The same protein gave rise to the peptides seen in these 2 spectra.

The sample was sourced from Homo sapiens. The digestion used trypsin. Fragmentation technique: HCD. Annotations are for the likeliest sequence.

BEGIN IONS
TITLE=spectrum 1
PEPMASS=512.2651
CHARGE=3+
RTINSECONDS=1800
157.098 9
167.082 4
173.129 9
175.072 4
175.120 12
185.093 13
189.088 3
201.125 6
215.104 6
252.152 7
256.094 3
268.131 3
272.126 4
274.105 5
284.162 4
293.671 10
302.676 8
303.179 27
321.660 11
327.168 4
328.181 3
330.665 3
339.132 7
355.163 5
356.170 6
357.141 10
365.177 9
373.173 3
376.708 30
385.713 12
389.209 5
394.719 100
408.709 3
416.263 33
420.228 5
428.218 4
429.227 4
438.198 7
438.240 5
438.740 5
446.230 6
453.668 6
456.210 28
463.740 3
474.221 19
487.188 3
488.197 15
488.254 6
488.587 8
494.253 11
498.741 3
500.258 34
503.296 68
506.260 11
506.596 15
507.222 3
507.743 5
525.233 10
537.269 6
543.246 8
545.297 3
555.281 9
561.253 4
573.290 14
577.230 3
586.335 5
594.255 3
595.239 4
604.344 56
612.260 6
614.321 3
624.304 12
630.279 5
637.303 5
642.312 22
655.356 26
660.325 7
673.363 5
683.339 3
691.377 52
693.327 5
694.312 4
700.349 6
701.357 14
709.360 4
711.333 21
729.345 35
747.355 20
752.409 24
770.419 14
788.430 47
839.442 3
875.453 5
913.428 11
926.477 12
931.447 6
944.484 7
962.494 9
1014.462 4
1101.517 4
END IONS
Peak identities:
mz,ion
175.120,y1
303.179,y2
416.263,y3
503.296,y4
252.152,y4^2
604.344,y5
302.676,y5^2
691.377,y6
788.430,y7
394.719,y7^2
962.494,y9
215.104,b2
272.126,b3
373.173,b4
474.221,b5
573.290,b6
660.325,b7
747.355,b8
931.447,b10
586.335,y5-H2O
293.671,y5-H2O^2
673.363,y6-H2O
770.419,y7-H2O
385.713,y7-H2O^2
429.227,y8-H2O^2
944.484,y9-H2O
709.360,y14-H2O^2
355.163,b4-H2O
456.210,b5-H2O
555.281,b6-H2O
642.312,b7-H2O
729.345,b8-H2O
913.428,b10-H2O
1101.517,b12-H2O
446.230,a5
545.297,a6
506.260,prec-H2O^3
157.098,internal-SP-CO
167.082,internal-SP-H2O
173.129,internal-TV-CO
175.072,internal-SS
185.093,internal-SP
189.088,internal-ST
201.125,internal-TV
256.094,internal-N[+0.9840]GT-H2O
274.105,internal-N[+0.9840]GT
614.321,internal-PSTSLQ
506.596,prec-H2O^3 iso1
Candidate sequences:
1) VN[+0.9840]GTTVSSPSTSLQR (99%)

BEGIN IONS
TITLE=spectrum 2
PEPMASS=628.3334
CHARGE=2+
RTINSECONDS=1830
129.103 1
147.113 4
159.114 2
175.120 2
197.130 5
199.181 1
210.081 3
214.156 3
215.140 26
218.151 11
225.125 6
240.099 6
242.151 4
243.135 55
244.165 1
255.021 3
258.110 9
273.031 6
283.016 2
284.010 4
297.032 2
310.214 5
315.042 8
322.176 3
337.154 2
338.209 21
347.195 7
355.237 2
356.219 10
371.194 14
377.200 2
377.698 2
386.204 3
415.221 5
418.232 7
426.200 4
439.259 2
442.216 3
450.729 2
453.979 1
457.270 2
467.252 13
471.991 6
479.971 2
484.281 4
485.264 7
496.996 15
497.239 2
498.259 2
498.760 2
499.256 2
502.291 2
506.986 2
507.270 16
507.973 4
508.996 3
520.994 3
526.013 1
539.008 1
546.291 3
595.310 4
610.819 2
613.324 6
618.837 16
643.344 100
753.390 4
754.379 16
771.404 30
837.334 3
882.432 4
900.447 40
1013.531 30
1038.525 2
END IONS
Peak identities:
mz,ion
147.113,y1
218.151,y2
347.195,y3
418.232,y4
546.291,y5
643.344,y6
322.176,y6^2
771.404,y7
386.204,y7^2
900.447,y8
450.729,y8^2
1013.531,y9
507.270,y9^2
243.135,b2
356.219,b3
485.264,b4
613.324,b5
1038.525,b9
129.103,y1-H2O
753.390,y7-H2O
754.379,y7-NH3
377.200,y7-H2O^2
882.432,y8-H2O
442.216,y8-NH3^2
498.259,y9-H2O^2
498.760,y9-NH3^2
225.125,b2-H2O
338.209,b3-H2O
467.252,b4-H2O
595.310,b5-H2O
215.140,a2
457.270,a4
240.099,internal-EQ-H2O
258.110,internal-EQ
371.194,internal-LEQ
426.200,internal-PQAE
484.281,internal-LLEQ
497.239,internal-PQAEA
Candidate sequences:
1) Q[+0.9840]LLEQPQAEAK (99%)

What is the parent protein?
Dystrophin (DMD, P11532).